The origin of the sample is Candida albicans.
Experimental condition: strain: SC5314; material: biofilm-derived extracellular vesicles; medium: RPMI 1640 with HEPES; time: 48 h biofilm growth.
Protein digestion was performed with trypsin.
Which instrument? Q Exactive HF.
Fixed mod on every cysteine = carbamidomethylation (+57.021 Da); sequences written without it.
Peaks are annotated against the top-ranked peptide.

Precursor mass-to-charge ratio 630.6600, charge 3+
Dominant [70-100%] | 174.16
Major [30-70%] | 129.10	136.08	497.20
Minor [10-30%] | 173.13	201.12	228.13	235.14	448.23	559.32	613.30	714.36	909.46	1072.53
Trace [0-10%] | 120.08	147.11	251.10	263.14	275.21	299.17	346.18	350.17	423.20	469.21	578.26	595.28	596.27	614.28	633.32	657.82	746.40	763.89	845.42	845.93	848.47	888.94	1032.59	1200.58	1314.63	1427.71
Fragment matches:
147.11: y1 +K
275.21: y2 +K
633.32: y5 +DQD
746.40: y6 +L
909.46: y7 +Y
1072.53: y8 +Y
1200.58: y9 +Q
1314.63: y10 +N
657.82: y10(2+)
1427.71: y11 +L
714.36: y11(2+)
763.89: y12(2+) +V
845.42: y13(2+) +Y
888.94: y14(2+) +S
201.12: b2 +LS
129.10: y1-18
346.18: b3-18
173.13: a2
350.17: int SYV
136.08: Y immonium
845.93: y13(2+) iso1
Proposed peptides:
- LSYVLNQYYLDQDKK: very strong
Modifications: none
Mass error: +0.6 ppm
Backbone bonds with an ion: 12 of 14
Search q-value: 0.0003
Source protein: pH-responsive protein 1 (PHR1, P43076)
Protein positions: 438-452
Protein's organism: Candida albicans
Neutral mass: 1888.958 Da
Order not shown by the fragments: D11-D13